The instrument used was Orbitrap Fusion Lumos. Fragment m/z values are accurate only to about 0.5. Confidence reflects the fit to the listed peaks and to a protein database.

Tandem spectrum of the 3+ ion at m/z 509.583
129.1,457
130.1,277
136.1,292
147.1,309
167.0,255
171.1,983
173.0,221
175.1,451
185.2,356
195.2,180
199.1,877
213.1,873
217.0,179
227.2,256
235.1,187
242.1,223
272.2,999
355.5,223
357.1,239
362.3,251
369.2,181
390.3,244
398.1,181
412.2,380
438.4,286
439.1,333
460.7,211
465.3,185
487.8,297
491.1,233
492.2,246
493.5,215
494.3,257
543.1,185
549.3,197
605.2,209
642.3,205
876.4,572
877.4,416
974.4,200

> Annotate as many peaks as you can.
171.1,a2
175.1,y1
199.1,b2
272.2,y2
390.3,y7-H3PO4^2+
398.1,y4-H3PO4
439.1,y3 or y7^2+
487.8,y8^2+
642.3,y6-H3PO4
974.4,y8

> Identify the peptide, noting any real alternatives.
VVIIQPHEDGS[+79.9663]PR 0.99

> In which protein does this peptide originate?
Signal-induced proliferation-associated 1-like protein 2 (Sipa1l2, Q80TE4), residues 1020 to 1032.

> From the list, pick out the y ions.
y1, y2 and y8.